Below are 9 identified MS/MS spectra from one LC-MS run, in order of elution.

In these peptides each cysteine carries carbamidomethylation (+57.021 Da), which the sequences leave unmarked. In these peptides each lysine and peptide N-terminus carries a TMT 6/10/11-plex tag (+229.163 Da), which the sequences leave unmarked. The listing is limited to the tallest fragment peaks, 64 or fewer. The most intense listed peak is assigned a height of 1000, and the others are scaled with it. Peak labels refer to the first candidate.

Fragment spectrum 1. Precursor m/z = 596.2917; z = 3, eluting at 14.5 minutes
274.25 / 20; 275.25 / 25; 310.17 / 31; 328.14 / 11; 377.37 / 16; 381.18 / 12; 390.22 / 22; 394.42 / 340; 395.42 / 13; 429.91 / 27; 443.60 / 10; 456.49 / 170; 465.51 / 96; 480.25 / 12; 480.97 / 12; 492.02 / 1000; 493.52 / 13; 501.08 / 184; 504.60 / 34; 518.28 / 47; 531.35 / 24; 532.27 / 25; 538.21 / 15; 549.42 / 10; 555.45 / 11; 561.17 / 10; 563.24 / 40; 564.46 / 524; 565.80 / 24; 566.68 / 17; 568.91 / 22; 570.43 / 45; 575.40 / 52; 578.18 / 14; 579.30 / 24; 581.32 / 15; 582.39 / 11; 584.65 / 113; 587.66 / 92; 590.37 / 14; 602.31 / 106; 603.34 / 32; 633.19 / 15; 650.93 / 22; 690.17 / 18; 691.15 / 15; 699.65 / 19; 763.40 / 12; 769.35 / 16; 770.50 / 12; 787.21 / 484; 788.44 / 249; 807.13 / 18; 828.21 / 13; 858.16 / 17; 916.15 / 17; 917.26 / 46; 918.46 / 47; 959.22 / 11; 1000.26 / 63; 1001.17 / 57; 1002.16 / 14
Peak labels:
  390.22 y4
  518.28 y6 +GA
  787.21 y9 +PGD
  394.42 y9++
  429.91 y10++ +A
  531.35 b3 +M[Oxidation]PG
  602.31 b4 +A
  465.51 b7++ +PET
  1000.26 b8 +A
  492.02 b8-H2O++
  568.91 b10-H2O++
  501.08 b8++ or y6-NH3
  584.65 y13-NH3++ or y13-H2O++
  603.34 b4 iso1
Best match: M[Oxidation]PGAPETAPGDGAGASR [near certain]
Precursor error: +0.8 ppm
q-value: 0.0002
Measured neutral mass: 1785.853 Da
Order not shown by the fragments: M1-G3, P5-T7, P9-D11, G12-A13, G14-R17

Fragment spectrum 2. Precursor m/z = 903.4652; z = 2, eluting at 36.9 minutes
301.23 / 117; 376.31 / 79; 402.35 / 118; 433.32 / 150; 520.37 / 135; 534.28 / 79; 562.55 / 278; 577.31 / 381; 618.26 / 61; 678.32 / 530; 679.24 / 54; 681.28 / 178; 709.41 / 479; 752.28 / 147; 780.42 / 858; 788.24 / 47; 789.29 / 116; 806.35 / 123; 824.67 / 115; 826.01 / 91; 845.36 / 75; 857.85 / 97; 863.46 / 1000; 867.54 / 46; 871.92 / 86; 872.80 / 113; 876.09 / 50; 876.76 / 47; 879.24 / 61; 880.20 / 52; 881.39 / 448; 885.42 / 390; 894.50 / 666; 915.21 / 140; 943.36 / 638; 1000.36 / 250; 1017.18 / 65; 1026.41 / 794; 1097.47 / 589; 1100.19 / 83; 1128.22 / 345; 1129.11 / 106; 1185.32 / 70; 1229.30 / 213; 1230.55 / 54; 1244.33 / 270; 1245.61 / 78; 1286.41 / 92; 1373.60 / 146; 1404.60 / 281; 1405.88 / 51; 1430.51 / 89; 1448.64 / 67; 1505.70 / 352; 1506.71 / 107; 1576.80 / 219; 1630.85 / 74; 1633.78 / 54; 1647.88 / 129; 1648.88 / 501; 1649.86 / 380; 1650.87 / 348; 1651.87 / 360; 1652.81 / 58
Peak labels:
  376.31 y1 +K
  433.32 y2 +G
  520.37 y3 +S
  577.31 y4 +G
  678.32 y5 +T
  806.35 y6 +Q
  863.46 y7 +G
  1026.41 y8 +Y
  1097.47 y9 +A
  1244.33 y10 +F
  1404.60 y11 +C
  1505.70 y12 +T
  301.23 b1 +A
  402.35 b2 +T
  709.41 b4 +CF
  780.42 b5 +A
  943.36 b6 +Y
  1000.36 b7 +G
  1128.22 b8 +Q
  1229.30 b9 +T
  1286.41 b10 +G
  1373.60 b11 +S
  1430.51 b12 +G
  788.24 y6-H2O
  789.29 y6-NH3
  845.36 y7-H2O
  534.28 a3
  681.28 a4
  752.28 a5
  894.50 precursor-H2O++
  679.24 y5 iso1
  1129.11 b8 iso1
  1506.71 y12 iso1
Best match: ATCFAYGQTGSGK [near certain]
Precursor error: -1.4 ppm
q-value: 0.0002
Measured neutral mass: 1804.916 Da
Order not shown by the fragments: none

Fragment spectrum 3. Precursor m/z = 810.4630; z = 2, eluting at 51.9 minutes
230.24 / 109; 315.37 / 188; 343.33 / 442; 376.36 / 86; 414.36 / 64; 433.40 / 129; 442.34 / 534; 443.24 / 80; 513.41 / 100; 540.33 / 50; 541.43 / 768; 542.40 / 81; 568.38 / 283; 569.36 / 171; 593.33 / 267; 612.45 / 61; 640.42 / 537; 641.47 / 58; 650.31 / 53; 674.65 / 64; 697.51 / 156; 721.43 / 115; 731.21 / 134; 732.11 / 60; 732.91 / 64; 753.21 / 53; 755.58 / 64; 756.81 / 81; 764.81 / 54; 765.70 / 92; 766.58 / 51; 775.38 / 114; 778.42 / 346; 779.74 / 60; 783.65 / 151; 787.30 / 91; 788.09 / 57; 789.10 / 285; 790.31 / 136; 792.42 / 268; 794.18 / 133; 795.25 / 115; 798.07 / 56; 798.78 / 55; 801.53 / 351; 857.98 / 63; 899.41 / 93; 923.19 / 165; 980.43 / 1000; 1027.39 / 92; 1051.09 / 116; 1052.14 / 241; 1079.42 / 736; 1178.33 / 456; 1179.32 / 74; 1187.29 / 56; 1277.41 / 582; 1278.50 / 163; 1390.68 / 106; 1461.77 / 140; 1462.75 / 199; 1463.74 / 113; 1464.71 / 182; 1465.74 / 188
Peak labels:
  376.36 y1 +K
  433.40 y2 +G
  593.33 y3 +C
  721.43 y4 +Q
  923.19 y6 +DS
  980.43 y7 +G
  1079.42 y8 +V
  540.33 y8++
  1178.33 y9 +V
  1277.41 y10 +V
  343.33 b1 +I
  442.34 b2 +V
  541.43 b3 +V
  640.42 b4 +V
  697.51 b5 +G
  899.41 b7 +DS
  1027.39 b8 +Q
  315.37 a1
  414.36 a2
  513.41 a3
  612.45 a4
  801.53 precursor-H2O++
  443.24 b2 iso1
  542.40 b3 iso1
  641.47 b4 iso1
  1179.32 y9 iso1
  1278.50 y10 iso1
Best match: IVVVGDSQCGK [near certain]
Precursor error: -0.2 ppm
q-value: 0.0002
Measured neutral mass: 1618.911 Da
Order not shown by the fragments: D6-S7

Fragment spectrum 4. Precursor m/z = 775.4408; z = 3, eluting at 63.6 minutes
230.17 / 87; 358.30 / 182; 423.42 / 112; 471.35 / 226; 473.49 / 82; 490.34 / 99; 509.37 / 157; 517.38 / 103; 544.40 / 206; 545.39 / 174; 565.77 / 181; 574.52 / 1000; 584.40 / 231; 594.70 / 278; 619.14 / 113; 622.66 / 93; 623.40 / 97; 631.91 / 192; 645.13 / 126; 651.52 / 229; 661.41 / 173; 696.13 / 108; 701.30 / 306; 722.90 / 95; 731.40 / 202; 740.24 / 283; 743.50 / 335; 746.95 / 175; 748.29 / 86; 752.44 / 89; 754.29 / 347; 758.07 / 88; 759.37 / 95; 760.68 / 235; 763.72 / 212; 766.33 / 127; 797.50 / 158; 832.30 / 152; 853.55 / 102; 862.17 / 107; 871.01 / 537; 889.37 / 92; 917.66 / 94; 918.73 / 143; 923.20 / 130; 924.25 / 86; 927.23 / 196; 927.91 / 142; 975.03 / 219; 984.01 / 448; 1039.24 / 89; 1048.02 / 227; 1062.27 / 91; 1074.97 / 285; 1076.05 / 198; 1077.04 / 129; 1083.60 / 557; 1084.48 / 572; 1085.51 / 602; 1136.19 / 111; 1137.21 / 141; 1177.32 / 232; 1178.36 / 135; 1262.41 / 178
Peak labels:
  490.34 y2 +NK
  517.38 y5++ +GKE
  574.52 y6++ +N
  631.91 y7++ +D
  746.95 y9++ +TE
  797.50 y10++ +T
  871.01 y11++ +F
  927.91 y12++ +I
  984.01 y13++ +L
  471.35 b2 +QL
  584.40 b3 +I
  731.40 b4 +F
  832.30 b5 +T
  853.55 b11++
  358.30 b1 or y1-H2O
  975.03 b13++ or y13-H2O++
Best match: QLIFTTEDNGKENK [near certain]
Precursor error: +0.6 ppm
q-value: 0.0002
Measured neutral mass: 2323.301 Da
Order not shown by the fragments: T6-E7, G10-K11, N13-K14

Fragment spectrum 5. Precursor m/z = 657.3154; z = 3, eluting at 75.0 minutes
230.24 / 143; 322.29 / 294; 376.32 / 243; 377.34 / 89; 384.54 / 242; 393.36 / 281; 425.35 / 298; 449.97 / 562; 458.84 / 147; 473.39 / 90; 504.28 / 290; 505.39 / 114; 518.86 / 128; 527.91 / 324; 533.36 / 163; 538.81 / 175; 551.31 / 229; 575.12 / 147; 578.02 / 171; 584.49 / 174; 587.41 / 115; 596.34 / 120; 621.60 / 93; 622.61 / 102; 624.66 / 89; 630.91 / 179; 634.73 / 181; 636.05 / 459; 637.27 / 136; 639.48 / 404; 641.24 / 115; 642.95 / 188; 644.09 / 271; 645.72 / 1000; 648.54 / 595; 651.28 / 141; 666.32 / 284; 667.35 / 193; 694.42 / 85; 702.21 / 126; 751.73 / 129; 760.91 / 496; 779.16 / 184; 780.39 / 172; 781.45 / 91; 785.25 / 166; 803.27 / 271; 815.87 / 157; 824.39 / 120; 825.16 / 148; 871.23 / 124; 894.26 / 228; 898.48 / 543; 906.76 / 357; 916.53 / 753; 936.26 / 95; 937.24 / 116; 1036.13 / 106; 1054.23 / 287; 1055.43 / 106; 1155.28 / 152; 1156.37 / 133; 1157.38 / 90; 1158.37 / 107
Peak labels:
  322.29 y2 +FR
  449.97 y3 +Q
  551.31 y4 +T
  666.32 y5 +D
  779.16 y6 +L
  894.26 y7 +D
  1054.23 y8 +C
  527.91 y8++
  584.49 y9++ +I
  634.73 y10++ +T
  504.28 b2 +NC
  702.21 b4 +PT
  803.27 b5 +T
  916.53 b6 +I
  538.81 b7++ +C
  596.34 b8++ +D
  760.91 b11++ +LDT
  825.16 b12++ +Q
  898.48 b13++ +F
  785.25 b5-H2O
  587.41 b8-H2O++
  651.28 precursor-H2O+++
  505.39 b2 iso1
  1055.43 y8 iso1
Best match: NCPTTICDLDTQFR [near certain]
Precursor error: +0.4 ppm
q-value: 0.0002
Measured neutral mass: 1968.924 Da
Order not shown by the fragments: N1-C2, P3-T4

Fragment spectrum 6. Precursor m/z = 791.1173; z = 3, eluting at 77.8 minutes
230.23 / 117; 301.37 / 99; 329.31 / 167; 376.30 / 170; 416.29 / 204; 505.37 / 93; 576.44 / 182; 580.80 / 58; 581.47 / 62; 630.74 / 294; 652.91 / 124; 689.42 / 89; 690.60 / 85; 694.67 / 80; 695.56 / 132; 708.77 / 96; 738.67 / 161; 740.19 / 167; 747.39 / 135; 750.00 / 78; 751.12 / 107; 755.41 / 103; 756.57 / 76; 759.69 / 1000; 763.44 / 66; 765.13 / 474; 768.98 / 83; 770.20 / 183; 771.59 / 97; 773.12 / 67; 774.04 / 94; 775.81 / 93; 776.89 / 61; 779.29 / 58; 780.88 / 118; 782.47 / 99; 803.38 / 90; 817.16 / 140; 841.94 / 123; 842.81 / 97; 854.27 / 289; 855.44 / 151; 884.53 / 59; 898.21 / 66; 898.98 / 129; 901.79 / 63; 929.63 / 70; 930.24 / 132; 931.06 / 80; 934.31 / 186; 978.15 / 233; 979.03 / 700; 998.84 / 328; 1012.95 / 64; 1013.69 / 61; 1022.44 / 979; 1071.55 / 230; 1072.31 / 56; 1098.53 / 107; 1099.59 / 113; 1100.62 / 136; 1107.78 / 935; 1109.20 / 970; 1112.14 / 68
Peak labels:
  376.30 y1 +K
  505.37 y2 +E
  576.44 y3 +A
  689.42 y4 +L
  803.38 y5 +N
  580.80 y6++ +K
  630.74 y7++ +V
  759.69 y9++ +EE
  817.16 y10++ +D
  930.24 y12++ +PE
  979.03 y13++ +P
  652.91 y13+++
  1022.44 y14++ +S
  329.31 b1 +V
  416.29 b2 +S
  854.27 b6
  841.94 b11++
  898.98 b12++ +L
  934.31 b13++ +A
  998.84 b14++ +E
  301.37 a1
  855.44 b6 iso1
Best match: VSPPEDEEVKNLAEK [near certain]
Precursor error: +2.1 ppm
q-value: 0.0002
Measured neutral mass: 2370.330 Da
Order not shown by the fragments: P4-E5

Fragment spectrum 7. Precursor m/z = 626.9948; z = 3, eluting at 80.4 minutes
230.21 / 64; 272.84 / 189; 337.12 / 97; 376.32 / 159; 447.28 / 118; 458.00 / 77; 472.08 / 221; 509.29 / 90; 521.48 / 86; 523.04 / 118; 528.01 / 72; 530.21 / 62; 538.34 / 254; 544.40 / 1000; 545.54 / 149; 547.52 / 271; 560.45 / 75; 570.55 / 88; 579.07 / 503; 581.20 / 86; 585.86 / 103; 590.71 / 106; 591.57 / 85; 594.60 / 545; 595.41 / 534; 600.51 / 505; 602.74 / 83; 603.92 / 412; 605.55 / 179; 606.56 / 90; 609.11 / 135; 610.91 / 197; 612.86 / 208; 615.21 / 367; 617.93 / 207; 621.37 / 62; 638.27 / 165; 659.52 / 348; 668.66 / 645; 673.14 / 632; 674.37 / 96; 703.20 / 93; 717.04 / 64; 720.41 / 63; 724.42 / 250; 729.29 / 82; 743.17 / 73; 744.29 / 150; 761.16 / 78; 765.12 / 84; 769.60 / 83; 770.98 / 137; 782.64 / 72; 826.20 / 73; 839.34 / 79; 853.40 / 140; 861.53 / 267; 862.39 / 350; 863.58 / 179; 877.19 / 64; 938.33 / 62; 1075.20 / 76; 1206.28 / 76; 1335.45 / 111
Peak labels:
  376.32 y1 +K
  447.28 y2 +A
  544.40 y3 +P
  272.84 y3++
  673.14 y4 +E
  761.16 b5
  547.52 b8++ +MNS
  603.92 b9++ +I
  1335.45 b10 +E
  668.66 b10++
  717.04 b11++ +P
  538.34 b8-H2O++
  659.52 b10-H2O++
  621.37 precursor-H2O+++
  545.54 y3 iso1
Best match: DGVMEMNSIEPAK [very likely]
Precursor error: -0.4 ppm
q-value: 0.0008
Measured neutral mass: 1877.963 Da
Order not shown by the fragments: D1-E5, M6-S8

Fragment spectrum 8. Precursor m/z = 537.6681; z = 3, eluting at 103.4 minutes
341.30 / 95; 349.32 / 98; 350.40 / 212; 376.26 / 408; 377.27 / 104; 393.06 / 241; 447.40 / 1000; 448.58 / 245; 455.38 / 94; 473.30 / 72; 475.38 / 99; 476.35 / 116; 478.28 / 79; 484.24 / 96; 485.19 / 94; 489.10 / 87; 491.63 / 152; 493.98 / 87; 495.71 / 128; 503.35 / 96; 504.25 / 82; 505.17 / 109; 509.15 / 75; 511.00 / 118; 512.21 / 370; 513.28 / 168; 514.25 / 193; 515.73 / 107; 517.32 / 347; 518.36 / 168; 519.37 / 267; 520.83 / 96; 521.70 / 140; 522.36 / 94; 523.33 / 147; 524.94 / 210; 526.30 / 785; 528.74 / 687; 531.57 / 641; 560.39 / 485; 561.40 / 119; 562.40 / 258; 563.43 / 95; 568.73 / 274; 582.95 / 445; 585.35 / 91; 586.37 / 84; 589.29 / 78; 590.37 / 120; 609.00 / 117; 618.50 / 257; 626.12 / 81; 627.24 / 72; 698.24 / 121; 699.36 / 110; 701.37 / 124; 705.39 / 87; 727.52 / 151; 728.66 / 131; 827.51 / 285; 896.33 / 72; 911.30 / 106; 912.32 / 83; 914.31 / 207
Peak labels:
  376.26 y1 +K
  447.40 y2 +A
  560.39 y3 +L
  585.35 b3 +ILE
  827.51 b5 +LE
  526.30 b7++ +SH
  582.95 b8++ +L
  618.50 b9++ +A
  517.32 b7-H2O++
  531.57 precursor-H2O+++
  377.27 y1 iso1
  448.58 y2 iso1
  561.40 y3 iso1
Best match: ILELESHLAK [near certain]
Precursor error: +1.0 ppm
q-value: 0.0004
Measured neutral mass: 1609.982 Da
Order not shown by the fragments: I1-E3, L4-E5, S6-H7

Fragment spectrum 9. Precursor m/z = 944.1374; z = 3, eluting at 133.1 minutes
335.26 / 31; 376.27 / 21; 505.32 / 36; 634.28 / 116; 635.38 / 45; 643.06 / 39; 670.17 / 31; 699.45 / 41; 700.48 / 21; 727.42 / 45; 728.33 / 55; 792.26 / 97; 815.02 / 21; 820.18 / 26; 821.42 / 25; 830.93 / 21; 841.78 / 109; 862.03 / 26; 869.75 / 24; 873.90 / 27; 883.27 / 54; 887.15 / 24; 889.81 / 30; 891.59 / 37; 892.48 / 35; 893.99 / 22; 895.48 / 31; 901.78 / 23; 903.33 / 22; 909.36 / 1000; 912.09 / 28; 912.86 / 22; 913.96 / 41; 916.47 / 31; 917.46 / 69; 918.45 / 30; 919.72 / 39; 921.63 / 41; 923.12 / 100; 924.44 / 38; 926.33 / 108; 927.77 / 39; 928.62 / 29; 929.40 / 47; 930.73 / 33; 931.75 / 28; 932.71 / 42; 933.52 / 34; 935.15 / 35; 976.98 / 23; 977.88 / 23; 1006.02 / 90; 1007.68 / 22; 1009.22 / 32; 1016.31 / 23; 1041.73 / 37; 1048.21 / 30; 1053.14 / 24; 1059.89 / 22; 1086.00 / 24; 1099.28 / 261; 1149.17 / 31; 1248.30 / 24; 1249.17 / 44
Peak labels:
  335.26 y2 +CR
  634.28 y5 +PSD
  820.18 y7 +AD
  792.26 b9++
  841.78 b10++ +V
  1006.02 b13++ +TLD
  1041.73 b14++ +A
  1099.28 b15++ +D
  635.38 y5 iso1
Best match: KFCDQFLGQVTLDADPSDCR [near certain]
Precursor error: +2.6 ppm
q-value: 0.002
Measured neutral mass: 2829.390 Da
Order not shown by the fragments: K1-Q9, T11-D13, P16-D18, C19-R20

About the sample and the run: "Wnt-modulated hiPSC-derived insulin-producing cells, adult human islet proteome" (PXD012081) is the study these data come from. Species of origin: Homo sapiens. The proteins underwent trypsin digestion. Precursors were fragmented using CID; instrument: Orbitrap Fusion. The fragment scans are low resolution (about ±0.5 m/z).